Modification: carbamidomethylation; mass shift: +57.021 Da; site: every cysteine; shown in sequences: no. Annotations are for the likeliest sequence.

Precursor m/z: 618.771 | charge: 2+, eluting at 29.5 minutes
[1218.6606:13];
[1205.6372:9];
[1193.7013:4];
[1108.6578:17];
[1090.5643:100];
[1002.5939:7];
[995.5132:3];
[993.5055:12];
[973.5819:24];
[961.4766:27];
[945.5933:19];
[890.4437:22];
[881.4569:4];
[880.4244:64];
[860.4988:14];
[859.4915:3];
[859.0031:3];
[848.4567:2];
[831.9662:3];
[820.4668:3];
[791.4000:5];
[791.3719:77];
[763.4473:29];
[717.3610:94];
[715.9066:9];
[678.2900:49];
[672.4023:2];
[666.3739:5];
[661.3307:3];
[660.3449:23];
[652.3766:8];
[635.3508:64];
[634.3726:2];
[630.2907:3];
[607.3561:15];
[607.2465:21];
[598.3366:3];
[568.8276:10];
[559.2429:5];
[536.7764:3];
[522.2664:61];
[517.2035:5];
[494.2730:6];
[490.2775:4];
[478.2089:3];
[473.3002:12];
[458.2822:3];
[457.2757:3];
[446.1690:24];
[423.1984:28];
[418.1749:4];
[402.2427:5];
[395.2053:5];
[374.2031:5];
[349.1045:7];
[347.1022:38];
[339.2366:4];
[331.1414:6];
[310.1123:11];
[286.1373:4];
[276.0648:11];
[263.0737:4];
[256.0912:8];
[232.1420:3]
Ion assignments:
232.1420 → y2
478.2089 → y4
607.2465 → y5
678.2900 → y6
791.3719 → y7
890.4437 → y8
961.4766 → y9
276.0648 → b2
347.1022 → b3
446.1690 → b4
630.2907 → b6
418.1749 → a4
331.1414 → CAV internal
Candidate sequences:
* DCAVIAEMDGR (99%)
Elemental formula: C48H81N15O19S2
Calculated mass: 1235.5275 Da
Bond coverage: 7 of 10
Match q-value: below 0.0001
Protein: DNA-directed RNA polymerase subunit beta' (rpoC, Q9AAU1)
Species: Caulobacter vibrioides
Precursor neutral mass: 1235.527 Da
Likely also present: HGDIVLKPLYGGGGSGVAR, charge 3, m/z 618.34; its peaks: b3 310.1123, y4 402.2427, b4 423.1984, b5 522.2664, b6 635.3508, y8 660.3449, y9 717.3610, b7 763.4473, b8 860.4988, y10 880.4244, b9 973.5819, y11 993.5055, y12 1090.5643, y13 1218.6606

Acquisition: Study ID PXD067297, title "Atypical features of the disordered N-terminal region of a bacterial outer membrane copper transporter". Sampled organism(s): Caulobacter vibrioides NA1000. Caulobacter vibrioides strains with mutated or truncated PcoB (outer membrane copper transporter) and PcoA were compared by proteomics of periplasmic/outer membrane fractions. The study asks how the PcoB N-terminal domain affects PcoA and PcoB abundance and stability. The sample: strain: NA1000; medium: PYE. The digest was prepared with trypsin. The experiment used timsTOF Pro as its mass spectrometer.